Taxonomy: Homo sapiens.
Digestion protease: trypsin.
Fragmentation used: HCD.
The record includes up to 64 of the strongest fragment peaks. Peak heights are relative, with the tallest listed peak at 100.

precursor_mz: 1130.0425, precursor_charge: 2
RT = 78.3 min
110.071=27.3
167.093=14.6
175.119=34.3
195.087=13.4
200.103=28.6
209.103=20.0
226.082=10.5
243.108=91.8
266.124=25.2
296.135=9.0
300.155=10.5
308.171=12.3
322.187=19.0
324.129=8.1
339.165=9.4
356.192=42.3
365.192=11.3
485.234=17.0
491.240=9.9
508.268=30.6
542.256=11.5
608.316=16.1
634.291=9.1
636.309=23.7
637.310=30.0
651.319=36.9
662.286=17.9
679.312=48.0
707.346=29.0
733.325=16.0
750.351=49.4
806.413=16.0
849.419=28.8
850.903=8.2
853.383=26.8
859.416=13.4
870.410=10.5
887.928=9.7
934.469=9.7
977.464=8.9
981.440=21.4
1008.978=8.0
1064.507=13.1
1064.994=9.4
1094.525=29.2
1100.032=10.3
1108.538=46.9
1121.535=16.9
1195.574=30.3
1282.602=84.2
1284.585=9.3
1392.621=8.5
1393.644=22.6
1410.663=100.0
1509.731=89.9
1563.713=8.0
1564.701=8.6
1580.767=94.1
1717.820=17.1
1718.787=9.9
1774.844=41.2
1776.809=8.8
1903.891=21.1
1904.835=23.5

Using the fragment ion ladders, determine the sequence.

Precursor: m/z 1130.0425; charge: 2+; neutral mass: 2258.070 Da.

From the C-terminus, the y series, with water plus one proton (19.018) as its origin:
y1 175.119: +156.101 = R
y2 322.187: +147.068 = F
y3 508.268: +186.081 = W
y4 637.310: +129.042 = E
y6 853.383: +216.073 = a gap consistent with D + T, or E + S
y7 981.440: +128.057 = Q
y8 1094.525: +113.085 = L/I
y9 1195.574: +101.049 = T
y10 1282.602: +87.028 = S
y11 1410.663: +128.061 = Q
y12 1509.731: +99.068 = V
y13 1580.767: +71.036 = A
y14 1717.820: +137.053 = H
y15 1774.844: +57.024 = G
y16 1903.891: +129.047 = E
MH+ exceeds the last y ion by 355.19, corresponding to residues not identified by this step

b ladder, read from the N-terminal end, beginning with a proton (1.007):
b2 243.108: +242.101 = a gap consistent with N + Q
b3 356.192: +113.084 = L/I
b4 485.234: +129.042 = E
b5 542.256: +57.022 = G
b6 679.312: +137.056 = H
b7 750.351: +71.039 = A
b8 849.419: +99.068 = V
b10 1064.507: +215.088 = a gap consistent with N + T, or Q + S

Putting the steps together: [gap 242.101]LEGHAVQSTLQ[gap 216.073]EWFR. This is not a full sequence. Any L could be I.

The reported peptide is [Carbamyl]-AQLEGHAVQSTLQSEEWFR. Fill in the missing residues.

[Carbamyl]-AQ weighs 242.102, for the gap of 242.101.
SE weighs 216.075, for the gap of 216.073.
Whole peptide: calculated 2258.072 Da, measured 2258.070.

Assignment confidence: very strong, 99%
Annotation: 110.071 -> imm. H, 167.093 -> int(GH-28), 175.119 -> y1, 195.087 -> int(GH), 209.103 -> int(HA), 226.082 -> b2-17, 243.108 -> b2, 266.124 -> int(GHA), 300.155 -> int(LEG), 308.171 -> int(HAV), 322.187 -> y2, 324.129 -> int(EGH), 339.165 -> b3-17, 356.192 -> b3, 365.192 -> int(GHAV), 485.234 -> b4, 491.240 -> y3-17, 508.268 -> y3, 542.256 -> b5, 637.310 -> y4, 651.319 -> a6, 662.286 -> b6-17, 679.312 -> b6, 733.325 -> b7-17, 750.351 -> b7, 849.419 -> b8, 850.903 -> y14-17(2+), 853.383 -> y6, 859.416 -> y14(2+), 887.928 -> y15(2+), 981.440 -> y7, 1064.507 -> b10, 1094.525 -> y8, 1121.535 -> precursor-17(2+), 1195.574 -> y9, 1282.602 -> y10, 1393.644 -> y11-17, 1410.663 -> y11, 1509.731 -> y12, 1580.767 -> y13, 1717.820 -> y14, 1774.844 -> y15, 1903.891 -> y16